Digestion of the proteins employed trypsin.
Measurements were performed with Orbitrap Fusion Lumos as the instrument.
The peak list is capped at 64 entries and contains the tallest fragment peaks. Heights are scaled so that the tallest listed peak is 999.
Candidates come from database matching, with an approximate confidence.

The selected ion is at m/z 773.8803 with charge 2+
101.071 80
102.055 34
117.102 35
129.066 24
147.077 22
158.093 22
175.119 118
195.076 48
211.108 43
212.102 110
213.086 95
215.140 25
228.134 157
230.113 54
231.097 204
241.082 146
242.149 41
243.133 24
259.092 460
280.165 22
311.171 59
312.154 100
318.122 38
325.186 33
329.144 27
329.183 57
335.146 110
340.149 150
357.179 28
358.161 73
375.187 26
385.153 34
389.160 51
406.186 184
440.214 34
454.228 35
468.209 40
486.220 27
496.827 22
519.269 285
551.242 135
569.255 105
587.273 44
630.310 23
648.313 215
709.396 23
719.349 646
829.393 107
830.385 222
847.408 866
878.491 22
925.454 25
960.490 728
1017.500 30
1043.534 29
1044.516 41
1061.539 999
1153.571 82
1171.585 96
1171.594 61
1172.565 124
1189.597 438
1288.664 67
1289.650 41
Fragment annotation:
1061.539: y9
847.408: y7
960.490: y8
719.349: y6
259.092: b2
1189.597: y10
519.269: y4
830.385: y7-17
648.313: y5
231.097: a2
406.186: y3
228.134: VQ internal
340.149: b3-18
241.082: b2-18
1172.565: y10-17
175.119: y1
335.146: y2
212.102: QT-18 internal
829.393: y7-18
569.255: b5-18
1171.585: y10-18
101.071: immonium Q
358.161: b3
1288.664: y11
311.171: VQT-18 internal
329.183: VQT internal
230.113: QT internal
389.160: y3-17
1044.516: y9-17
242.149: LQ internal
468.209: b4-18
318.122: y2-17
102.055: a1
1043.534: y9-18
357.179: EVQ internal
329.144: QAE internal
486.220: b4
215.140: TL internal
243.133: EL internal
158.093: y1-17
Candidate: EEVQTLQAELAC(cam)R
Posterior probability: 0.99
Other candidates: none
Monoisotopic mass: 1545.7457 Da
Precursor error: +0.2 ppm
Matched intensity: 87%
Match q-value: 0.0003
Precursor neutral mass: 1545.746 Da
Order taken from the database: none